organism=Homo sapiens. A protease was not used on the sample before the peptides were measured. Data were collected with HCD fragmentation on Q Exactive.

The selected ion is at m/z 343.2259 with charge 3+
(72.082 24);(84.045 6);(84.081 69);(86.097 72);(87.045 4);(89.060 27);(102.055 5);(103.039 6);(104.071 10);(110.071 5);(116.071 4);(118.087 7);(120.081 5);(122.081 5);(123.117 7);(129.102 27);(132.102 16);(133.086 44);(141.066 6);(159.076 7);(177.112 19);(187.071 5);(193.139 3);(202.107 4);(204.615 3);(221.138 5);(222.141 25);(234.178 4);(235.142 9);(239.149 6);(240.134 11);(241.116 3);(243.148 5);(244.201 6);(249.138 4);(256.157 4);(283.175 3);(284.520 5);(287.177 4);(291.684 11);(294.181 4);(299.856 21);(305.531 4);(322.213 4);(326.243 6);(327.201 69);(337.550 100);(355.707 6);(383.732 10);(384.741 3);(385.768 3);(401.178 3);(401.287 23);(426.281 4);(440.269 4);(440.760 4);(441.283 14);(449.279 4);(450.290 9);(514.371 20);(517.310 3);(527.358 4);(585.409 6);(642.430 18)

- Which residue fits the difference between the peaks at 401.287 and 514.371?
  The interval measures 113.084 and matches leucine or isoleucine (L/I), residue mass 113.084.

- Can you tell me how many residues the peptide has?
  Its length is 9 residues.

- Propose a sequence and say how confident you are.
  KEKGAIRLL
Estimated confidence: 0.99
Runners-up: none

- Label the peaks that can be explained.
  132.10,y1
401.29,y3
514.37,y4
585.41,y5
642.43,y6
385.77,y7++
450.29,y8++
441.28,y8-H2O++
240.13,b2-H2O
241.12,b2-NH3
249.14,b5-NH3++
383.73,b7-NH3++
337.55,prec-NH3+++
84.05,E-H2O immonium
84.08,K-NH3 immonium
86.10,L/I immonium
102.06,E immonium

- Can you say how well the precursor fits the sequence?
  m/z calculated: 343.2256. Resulting error: +0.9 ppm.